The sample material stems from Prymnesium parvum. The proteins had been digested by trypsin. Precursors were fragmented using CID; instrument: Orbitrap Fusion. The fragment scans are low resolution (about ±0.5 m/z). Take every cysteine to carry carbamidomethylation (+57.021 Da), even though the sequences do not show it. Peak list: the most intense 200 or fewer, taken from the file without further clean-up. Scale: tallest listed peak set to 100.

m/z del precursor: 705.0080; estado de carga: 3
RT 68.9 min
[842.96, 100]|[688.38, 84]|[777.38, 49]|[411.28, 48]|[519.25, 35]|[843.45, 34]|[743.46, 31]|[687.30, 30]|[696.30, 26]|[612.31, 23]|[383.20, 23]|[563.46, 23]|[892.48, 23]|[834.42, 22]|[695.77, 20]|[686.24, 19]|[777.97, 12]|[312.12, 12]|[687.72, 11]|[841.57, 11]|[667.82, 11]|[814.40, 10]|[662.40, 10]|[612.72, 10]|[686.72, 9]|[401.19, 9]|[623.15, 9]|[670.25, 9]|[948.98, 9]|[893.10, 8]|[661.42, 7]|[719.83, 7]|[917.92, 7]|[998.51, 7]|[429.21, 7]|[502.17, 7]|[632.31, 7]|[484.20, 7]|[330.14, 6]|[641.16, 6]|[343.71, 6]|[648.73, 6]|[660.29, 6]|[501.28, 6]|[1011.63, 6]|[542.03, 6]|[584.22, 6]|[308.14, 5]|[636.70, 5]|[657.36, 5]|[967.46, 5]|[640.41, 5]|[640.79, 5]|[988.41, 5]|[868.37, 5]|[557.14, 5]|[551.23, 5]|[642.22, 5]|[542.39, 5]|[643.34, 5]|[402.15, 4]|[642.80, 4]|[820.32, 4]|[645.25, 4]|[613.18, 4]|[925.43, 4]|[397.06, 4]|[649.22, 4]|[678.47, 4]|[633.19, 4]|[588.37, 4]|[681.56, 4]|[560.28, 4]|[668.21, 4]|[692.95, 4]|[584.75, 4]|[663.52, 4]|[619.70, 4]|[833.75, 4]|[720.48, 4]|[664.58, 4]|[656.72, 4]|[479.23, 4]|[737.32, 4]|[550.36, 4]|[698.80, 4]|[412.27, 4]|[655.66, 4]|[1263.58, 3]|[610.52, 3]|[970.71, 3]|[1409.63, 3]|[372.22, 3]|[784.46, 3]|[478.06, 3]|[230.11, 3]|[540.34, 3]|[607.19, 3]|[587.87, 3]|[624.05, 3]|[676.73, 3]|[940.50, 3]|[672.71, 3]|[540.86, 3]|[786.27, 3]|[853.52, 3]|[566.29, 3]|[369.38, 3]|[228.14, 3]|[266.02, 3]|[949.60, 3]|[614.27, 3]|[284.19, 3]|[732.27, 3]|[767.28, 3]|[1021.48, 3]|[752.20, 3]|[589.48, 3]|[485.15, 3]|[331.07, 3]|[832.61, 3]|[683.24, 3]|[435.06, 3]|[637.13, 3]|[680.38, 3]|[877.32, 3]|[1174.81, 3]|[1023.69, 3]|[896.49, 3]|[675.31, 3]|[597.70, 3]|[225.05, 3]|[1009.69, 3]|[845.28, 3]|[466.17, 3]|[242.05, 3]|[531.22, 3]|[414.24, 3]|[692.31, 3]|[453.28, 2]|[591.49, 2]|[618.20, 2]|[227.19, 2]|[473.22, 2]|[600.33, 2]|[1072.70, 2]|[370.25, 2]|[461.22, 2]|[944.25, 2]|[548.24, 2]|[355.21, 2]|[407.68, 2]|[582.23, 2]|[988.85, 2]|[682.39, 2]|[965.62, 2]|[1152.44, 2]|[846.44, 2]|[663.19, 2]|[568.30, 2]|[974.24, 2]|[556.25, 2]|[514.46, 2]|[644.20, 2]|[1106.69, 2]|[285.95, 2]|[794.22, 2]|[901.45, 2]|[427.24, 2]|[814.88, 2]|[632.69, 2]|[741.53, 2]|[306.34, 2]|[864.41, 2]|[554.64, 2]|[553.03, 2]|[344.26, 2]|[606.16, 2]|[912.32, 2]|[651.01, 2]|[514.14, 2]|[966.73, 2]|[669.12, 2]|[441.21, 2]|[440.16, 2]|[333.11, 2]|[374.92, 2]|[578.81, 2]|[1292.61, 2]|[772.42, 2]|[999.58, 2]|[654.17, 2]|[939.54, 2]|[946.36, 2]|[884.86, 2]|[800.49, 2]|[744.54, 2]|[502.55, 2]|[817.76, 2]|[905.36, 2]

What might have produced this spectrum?
ESLVMDDVVHSSAGPQSGVAK - high

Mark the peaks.
b3-H2O 312.12
b3 330.14
a4 401.19
b4-H2O 411.28
b4-H2O 13C 412.27
b4 429.21
b5 560.28
y12^2 or b10^2 563.46
y13^2 612.72
y14^2 or y20^3 662.40
b6 675.31
y7 or b13^2 686.24
y8 743.46
y8 13C 744.54
y16^2 777.38
y9 814.40
y17^2 842.96
y18^2 892.48
y10 901.45

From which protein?
Rab-GAP TBC domain-containing protein (AB1Y20_022268, A0AB34JGK5), residues 1367 to 1387.

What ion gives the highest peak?
m/z 842.96 = y17^2; the last 17 residues (MDDVVHSSAGPQSGVAK), charge 2+.